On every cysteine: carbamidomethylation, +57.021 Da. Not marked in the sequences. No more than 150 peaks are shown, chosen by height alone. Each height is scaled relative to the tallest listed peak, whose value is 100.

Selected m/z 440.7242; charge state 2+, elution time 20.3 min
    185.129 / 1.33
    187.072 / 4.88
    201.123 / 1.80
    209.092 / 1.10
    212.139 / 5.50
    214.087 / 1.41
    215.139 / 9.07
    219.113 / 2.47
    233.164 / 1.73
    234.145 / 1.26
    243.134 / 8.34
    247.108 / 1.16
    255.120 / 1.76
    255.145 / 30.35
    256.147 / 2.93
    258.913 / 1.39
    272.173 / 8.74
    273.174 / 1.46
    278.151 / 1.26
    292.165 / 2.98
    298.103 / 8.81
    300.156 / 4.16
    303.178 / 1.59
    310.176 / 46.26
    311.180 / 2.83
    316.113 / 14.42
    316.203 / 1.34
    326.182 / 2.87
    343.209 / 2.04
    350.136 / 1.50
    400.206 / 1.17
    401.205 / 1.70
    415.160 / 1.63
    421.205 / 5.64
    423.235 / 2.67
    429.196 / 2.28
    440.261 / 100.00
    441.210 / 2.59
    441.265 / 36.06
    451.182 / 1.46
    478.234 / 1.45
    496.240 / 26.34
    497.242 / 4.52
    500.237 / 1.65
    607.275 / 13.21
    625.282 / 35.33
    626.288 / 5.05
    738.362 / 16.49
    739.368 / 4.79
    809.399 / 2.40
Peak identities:
internal AI 185.13
internal EG 187.07
internal IE-CO 215.14
internal IE 243.13
y2-H2O+ 292.17
internal EGE-H2O 298.10
internal IEG 300.16
y2+ 310.18
y2+ iso1 311.18
internal EGE 316.11
internal GEY 350.14
y3-H2O+ 421.21
internal IEGE 429.20
y4-H2O+ 478.23
y4+ 496.24
y4+ iso1 497.24
y5-H2O+ 607.28
y5+ 625.28
y5+ iso1 626.29
y6+ 738.36
y6+ iso1 739.37
y7+ 809.40
First choice: AAIEGEYK
ID confidence: near certain, 99%
Mods: none | Elemental formula: C39H61N9O14 | Monoisotopic mass: 879.4338 Da | Precursor mass error: +0.1 ppm | Explained intensity: 50% | Bonds covered: 5 of 7 | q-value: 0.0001 | Neutral mass: 879.434 Da | Stretches of unproven order: G5-E6, Y7-K8

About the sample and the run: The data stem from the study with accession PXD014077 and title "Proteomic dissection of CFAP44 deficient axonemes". The sample is from Leishmania mexicana MHOM/GT/2001/U1103. Sample conditions: strain: MHOM/GT/2001/U1103 Cas9 T7; material: flagellar skeletons (axonemes) of promastigotes; genotype: parental (Cas9 T7); extract: detergent- and salt-insoluble flagellar skeleton fraction. Digestion of the proteins employed trypsin. Acquisition: HCD on Q Exactive.